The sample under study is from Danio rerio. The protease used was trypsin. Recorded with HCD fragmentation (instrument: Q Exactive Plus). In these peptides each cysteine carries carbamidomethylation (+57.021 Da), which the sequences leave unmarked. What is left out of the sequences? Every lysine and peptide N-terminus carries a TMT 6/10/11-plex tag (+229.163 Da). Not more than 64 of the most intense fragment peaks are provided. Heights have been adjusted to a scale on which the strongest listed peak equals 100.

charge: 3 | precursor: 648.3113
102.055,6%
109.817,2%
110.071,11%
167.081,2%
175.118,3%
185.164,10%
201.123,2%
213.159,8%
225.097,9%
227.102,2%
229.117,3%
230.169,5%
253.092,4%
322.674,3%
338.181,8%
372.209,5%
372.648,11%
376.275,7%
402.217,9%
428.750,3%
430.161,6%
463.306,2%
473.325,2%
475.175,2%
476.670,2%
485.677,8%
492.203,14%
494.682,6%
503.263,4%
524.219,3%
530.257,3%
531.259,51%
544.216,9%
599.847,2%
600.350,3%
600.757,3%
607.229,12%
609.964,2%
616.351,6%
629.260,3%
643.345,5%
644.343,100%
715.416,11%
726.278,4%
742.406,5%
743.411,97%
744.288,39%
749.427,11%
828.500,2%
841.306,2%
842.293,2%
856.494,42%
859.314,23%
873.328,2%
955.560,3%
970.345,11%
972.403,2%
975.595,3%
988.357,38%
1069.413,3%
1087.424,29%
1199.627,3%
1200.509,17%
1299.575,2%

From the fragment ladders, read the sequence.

Neutral precursor mass: 1941.912 Da, from m/z 648.3113 at charge 3+.

In the y series, reading runs from the C-terminus and begins at water plus a proton (19.018):
y(n) 492.203: +473.185 = a stretch of undetermined residues
y(n) 607.229: +115.026 = D
y(n) 744.288: +137.059 = H
y(n) 859.314: +115.026 = D
y(n) 988.357: +129.043 = E
y(n) 1087.424: +99.067 = V
y(n) 1200.509: +113.085 = L/I
y(n) 1299.575: +99.066 = V
Between the last y ion and the whole peptide (MH+): 643.34 = a stretch of undetermined residues

b ladder, starting at 1.007 for a proton, read from the N-terminus:
b2 402.217: +401.210 = a gap consistent with D + G, after taking off the terminal +229.16
b3 531.259: +129.042 = E
b4 644.343: +113.084 = L/I
b5 743.411: +99.068 = V
b6 856.494: +113.083 = L/I
b7 955.560: +99.066 = V
b9 1199.627: +244.067 = a gap consistent with D + E

From these steps alone: (401.210 Da)ELVLVEDHD(473.185 Da). Read L as L or I.

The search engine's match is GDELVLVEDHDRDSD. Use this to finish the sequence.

401.210: (tmt)-GD, 401.211 by calculation
473.185: RDSD, 473.187 by calculation
Calculated mass 1941.912 Da; observed 1941.912 Da.

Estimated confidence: 0.99
Peak identities: {"imm(E)": 102.055, "imm(H)": 110.071, "internal LV-CO": 185.164, "internal VE-CO": 201.123, "internal LV": 213.159, "internal DH-CO": 225.097, "internal VE": 229.117, "tag ion": 230.169, "internal DH": 253.092, "y6 2+": 372.648, "b2": 402.217, "y7 2+": 430.161, "y4-NH3": 475.175, "y8-H2O 2+": 485.677, "y4": 492.203, "y8 2+": 494.682, "a3": 503.263, "internal DHDR": 524.219, "b3": 531.259, "y9 2+": 544.216, "y10 2+": 600.757, "y5": 607.229, "a4": 616.351, "b4": 644.343, "a5": 715.416, "y6-H2O": 726.278, "b5": 743.411, "y6": 744.288, "a6": 828.500, "y7-H2O": 841.306, "y7-NH3": 842.293, "b6": 856.494, "y7": 859.314, "b7": 955.560, "y8-H2O": 970.345, "y8": 988.357, "y9-H2O": 1069.413, "y9": 1087.424, "b9": 1199.627, "y10": 1200.509, "y11": 1299.575}